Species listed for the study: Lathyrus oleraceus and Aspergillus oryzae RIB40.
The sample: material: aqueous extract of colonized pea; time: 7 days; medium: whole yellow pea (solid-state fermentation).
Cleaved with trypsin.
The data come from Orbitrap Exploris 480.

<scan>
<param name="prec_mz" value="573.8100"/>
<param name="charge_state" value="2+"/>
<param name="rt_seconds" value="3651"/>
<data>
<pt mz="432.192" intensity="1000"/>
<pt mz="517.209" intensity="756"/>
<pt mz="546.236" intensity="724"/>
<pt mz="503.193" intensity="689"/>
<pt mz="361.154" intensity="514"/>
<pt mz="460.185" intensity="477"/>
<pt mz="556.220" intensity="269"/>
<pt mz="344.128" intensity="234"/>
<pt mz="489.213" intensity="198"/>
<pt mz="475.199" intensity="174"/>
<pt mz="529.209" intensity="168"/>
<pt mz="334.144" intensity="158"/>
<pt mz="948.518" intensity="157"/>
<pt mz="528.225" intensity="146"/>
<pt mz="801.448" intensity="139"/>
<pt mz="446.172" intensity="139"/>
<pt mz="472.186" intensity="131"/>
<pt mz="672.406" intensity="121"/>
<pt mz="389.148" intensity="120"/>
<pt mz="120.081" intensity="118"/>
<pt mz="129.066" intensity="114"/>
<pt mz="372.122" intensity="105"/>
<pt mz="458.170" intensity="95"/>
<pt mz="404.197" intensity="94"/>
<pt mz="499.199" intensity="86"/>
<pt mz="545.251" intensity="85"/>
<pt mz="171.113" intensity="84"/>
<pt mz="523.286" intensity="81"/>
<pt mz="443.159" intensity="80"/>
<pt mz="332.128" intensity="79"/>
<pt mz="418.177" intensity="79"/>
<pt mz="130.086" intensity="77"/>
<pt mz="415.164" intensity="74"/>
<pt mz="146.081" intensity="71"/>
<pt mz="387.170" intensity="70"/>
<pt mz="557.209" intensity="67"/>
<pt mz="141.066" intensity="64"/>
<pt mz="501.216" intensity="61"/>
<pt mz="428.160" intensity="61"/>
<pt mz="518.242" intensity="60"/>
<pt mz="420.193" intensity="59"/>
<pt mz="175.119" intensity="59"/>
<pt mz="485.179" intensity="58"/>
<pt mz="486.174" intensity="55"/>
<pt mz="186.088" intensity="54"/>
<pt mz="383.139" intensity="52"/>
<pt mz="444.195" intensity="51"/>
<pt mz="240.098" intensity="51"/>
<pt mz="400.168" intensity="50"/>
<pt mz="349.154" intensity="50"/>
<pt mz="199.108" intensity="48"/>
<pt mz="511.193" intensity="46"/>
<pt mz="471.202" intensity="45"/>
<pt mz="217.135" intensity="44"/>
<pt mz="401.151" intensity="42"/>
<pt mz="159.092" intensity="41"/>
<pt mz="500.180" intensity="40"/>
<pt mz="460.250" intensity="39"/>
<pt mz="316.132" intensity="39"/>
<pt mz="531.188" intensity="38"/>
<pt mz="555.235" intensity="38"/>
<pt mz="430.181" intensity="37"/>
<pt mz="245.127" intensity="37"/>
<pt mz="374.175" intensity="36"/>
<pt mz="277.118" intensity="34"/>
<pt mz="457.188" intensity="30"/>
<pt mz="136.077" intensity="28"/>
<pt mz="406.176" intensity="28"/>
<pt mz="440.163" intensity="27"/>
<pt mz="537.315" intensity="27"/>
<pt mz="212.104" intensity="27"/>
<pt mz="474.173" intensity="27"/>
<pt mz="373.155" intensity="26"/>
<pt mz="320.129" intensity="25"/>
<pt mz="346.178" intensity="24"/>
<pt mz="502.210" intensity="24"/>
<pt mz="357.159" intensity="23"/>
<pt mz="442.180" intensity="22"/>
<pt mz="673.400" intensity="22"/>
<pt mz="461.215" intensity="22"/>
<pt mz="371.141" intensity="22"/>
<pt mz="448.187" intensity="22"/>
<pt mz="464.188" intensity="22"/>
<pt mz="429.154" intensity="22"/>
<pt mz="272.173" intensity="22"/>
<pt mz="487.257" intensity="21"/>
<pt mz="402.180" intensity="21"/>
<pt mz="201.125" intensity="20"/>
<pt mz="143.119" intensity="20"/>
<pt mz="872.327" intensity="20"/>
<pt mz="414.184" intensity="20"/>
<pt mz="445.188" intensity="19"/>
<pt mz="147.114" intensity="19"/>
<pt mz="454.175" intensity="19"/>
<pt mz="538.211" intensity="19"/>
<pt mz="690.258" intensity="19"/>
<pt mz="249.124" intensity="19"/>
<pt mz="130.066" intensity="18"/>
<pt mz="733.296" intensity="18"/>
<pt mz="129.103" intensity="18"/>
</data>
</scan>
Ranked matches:
  TPFEVLVADR, probability 0.75
Fragment matches:
175.119	y(1)
460.250	y(4)
672.406	y(6)
801.448	y(7)
948.518	y(8)
523.286	y(9)++
199.108	b(2)
346.178	b(3)
171.113	a(2)
120.081	Imm-F